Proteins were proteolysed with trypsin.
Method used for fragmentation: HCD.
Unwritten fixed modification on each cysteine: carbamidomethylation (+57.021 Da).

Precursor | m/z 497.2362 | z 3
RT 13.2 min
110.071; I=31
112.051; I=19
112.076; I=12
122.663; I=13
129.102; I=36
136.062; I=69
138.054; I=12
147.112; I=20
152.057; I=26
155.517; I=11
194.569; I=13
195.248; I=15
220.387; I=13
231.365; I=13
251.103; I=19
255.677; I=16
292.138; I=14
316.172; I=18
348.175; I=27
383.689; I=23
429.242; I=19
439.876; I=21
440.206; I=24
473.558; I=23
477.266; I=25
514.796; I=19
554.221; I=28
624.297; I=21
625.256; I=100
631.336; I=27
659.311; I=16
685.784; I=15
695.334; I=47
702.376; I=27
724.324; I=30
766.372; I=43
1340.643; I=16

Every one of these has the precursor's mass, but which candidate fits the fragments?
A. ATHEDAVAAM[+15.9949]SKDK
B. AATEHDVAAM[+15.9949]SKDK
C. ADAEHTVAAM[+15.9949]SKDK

ATHEDAVAAM[+15.9949]SKDK, candidate A. Matched b and y ion counts: 11 for A, 9 for B and 9 for C.

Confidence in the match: 99%
Ions assigned: {"110.07": "imm H", "129.10": "y1-H2O", "147.11": "y1", "292.14": "b3-H2O", "316.17": "y6-CH4SO++", "348.18": "y6++", "383.69": "y7++", "439.88": "y12+++", "440.21": "y12+++ isotope", "473.56": "y13+++", "477.27": "y4", "554.22": "b5", "624.30": "y5", "625.26": "b6", "631.34": "y6-CH4SO", "659.31": "y12++", "695.33": "y6", "702.38": "y7-CH4SO", "724.32": "b7", "766.37": "y7"}